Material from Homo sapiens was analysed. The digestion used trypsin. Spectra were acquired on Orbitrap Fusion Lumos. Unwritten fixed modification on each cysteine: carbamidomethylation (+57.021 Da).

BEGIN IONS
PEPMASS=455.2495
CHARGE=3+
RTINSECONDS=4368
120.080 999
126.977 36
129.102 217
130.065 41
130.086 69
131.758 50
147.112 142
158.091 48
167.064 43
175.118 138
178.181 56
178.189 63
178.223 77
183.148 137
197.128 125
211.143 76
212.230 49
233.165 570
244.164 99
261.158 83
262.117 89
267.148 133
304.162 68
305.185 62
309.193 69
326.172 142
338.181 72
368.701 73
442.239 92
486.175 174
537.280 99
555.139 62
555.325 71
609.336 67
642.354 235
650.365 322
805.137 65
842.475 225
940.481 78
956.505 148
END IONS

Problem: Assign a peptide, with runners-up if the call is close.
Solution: IFFNSLSLHASK (99%)

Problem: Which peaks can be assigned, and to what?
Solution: F immonium at 120.08, y1-18 at 129.10, y1-17 at 130.09, y1 at 147.11, a2 at 233.17, b2 at 261.16, internal-FN at 262.12, y3 at 305.19, internal-SLH at 338.18, y4 at 442.24, y5 at 555.33, y6 at 642.35, y8 at 842.48, y9 at 956.51